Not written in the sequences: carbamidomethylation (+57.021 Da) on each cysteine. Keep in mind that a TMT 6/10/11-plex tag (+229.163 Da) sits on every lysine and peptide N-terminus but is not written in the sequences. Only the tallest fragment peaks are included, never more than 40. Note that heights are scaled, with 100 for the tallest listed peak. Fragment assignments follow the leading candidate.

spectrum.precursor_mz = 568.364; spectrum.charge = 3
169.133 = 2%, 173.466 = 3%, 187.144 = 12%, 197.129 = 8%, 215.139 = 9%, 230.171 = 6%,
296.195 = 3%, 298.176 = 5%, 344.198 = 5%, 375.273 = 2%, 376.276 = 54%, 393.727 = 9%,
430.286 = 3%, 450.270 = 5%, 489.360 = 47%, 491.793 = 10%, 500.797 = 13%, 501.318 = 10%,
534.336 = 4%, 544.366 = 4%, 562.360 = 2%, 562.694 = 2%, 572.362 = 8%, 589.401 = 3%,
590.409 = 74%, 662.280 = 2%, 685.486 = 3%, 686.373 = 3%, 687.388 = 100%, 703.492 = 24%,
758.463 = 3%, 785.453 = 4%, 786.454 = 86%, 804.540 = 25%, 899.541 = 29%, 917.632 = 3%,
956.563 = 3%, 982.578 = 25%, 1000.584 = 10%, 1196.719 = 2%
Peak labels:
y1+: 376.276
y2+: 489.360
y3+: 590.409
y4+: 703.492
y5+: 804.540
y6+: 917.632
b2+: 430.286
b3+: 501.318
b4+: 572.362
b5+: 687.388
b6+: 786.454
b7+: 899.541
b8+: 1000.584
y4-H2O+: 685.486
b8-H2O+: 982.578
b10-H2O+: 1196.719
a4+: 544.366
a6+: 758.463
p-H2O+++: 562.360
p-NH3+++: 562.694
internal LT-CO: 187.144
internal LT-H2O: 197.129
internal LT: 215.139
intact tag: 230.171
Proposed sequence: SLAADVLTLTLK
Assignment confidence: 99%
Molecular formula: C72[13C]8H141N15[15N]2O22; Specificity: one end was not made by the enzyme; Order not fixed by the main ion series: S1-L2

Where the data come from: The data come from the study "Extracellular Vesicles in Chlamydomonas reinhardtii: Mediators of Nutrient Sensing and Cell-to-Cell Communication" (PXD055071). The origin of the sample is Chlamydomonas reinhardtii. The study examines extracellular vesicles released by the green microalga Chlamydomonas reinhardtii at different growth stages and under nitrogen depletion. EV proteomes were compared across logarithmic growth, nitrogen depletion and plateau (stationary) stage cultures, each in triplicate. Sample conditions: material: extracellular vesicles from culture medium. The peptides result from digestion with trypsin. Instrument and fragmentation method: Orbitrap Fusion, HCD.